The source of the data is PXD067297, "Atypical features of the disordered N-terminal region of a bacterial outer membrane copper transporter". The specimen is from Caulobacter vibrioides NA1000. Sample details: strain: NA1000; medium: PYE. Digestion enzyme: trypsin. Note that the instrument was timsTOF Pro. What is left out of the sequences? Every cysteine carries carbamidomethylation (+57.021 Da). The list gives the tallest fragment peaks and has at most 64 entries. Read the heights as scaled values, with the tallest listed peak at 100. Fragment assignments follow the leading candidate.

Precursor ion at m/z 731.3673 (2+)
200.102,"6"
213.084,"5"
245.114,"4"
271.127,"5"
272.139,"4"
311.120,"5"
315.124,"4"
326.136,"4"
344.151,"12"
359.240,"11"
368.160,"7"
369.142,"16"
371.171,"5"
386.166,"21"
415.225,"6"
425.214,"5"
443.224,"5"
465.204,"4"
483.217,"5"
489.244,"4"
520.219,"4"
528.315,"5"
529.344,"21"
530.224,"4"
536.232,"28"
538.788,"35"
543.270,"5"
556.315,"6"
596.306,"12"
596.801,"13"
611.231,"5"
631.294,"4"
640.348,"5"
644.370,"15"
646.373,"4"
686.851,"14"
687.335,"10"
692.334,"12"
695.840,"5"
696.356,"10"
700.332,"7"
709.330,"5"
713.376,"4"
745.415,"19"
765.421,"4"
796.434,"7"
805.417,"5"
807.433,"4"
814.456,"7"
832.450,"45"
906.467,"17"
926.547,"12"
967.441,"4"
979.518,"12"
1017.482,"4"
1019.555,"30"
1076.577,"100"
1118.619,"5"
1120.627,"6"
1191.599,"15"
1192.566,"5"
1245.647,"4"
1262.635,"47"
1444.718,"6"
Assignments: 359.24 y3 +ALR; 529.34 y5 +AV; 644.37 y6 +D; 745.42 y7 +T; 832.45 y8 +S; 979.52 y9 +F; 1076.58 y10 +P; 538.79 y10++; 1191.60 y11 +D; 596.31 y11++; 1262.64 y12 +A; 695.84 y13++ +Q; 200.10 b2 +AQ; 386.17 b4 +AD; 483.22 b5 +P; 686.85 y13-H2O++; 687.34 y13-NH3++; 368.16 b4-H2O; 369.14 b4-NH3; 465.20 b5-H2O
Shortlist:
  AQADPFSTDAVALR 0.99
Molecular formula: C63H100N18O22 | Backbone bonds with an ion: 10 of 13 | Protein: Cytochrome cbb3 oxidase, cytochrome c subunit ccoO (ccoO, A0A0H3C6N3) | Protein positions: 184-197 | Precursor neutral mass: 1460.720 Da | Order not shown by the fragments: A10-V11, A12-R14